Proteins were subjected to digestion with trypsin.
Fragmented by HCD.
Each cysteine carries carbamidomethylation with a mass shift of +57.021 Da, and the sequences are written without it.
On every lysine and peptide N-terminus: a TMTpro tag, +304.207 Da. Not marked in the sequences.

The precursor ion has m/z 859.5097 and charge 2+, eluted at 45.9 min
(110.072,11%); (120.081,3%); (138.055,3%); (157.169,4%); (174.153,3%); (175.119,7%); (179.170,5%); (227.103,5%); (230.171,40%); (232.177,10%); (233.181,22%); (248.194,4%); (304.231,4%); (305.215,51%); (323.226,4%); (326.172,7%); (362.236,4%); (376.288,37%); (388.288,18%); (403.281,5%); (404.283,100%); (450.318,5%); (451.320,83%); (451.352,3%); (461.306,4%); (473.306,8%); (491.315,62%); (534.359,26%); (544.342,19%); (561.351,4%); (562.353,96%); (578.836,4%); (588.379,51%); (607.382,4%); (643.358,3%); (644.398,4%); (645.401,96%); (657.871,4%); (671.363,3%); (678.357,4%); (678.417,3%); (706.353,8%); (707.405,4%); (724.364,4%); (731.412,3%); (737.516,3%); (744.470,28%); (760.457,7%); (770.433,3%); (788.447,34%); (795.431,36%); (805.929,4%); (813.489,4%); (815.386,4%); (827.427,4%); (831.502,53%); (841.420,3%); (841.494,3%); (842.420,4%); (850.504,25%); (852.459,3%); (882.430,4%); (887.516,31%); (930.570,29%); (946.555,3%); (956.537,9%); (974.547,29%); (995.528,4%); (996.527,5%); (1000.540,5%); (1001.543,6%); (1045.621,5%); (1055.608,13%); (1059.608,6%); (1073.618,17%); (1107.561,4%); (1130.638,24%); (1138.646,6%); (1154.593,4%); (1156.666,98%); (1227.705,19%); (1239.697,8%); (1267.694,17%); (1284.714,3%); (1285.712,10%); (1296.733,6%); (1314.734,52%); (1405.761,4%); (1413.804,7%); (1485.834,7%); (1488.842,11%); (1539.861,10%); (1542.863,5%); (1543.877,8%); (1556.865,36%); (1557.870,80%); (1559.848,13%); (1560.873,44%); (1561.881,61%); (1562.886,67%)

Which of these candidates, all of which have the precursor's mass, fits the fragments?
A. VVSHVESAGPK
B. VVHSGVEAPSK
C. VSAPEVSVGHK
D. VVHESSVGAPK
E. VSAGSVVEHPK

Pick C, VSAPEVSVGHK.

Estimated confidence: 99%
Marked peaks: b1 404.283 | y8 1156.666 | b3 562.353 | y3 645.401 | y1 451.320 | b2 491.315 | y5 831.502 | y10 1314.734 | intact tag 305.215 | y2 588.379 | a1 376.288 | b5 788.447 | b6 887.516 | y6 930.570 | b7 974.547 | y4 744.470 | a3 534.359 | parent-H2O++ 850.504 | b9 1130.638 | b3-H2O 544.342 | y9 1227.705 | b10 1267.694 | b8 1073.618 | b8-H2O 1055.608 | Imm-H 110.072 | b7-H2O 956.537 | a10 1239.697 | b2-H2O 473.306 | a5 760.457 | int(PEV) 326.172 | y8-H2O 1138.646 | y7 1059.608 | y10-H2O 1296.733 | int(PE) 227.103 | a8 1045.621 | y10++ 657.871 | y8++ 578.836 | y5-H2O 813.489 | a7 946.555 | b5-H2O 770.433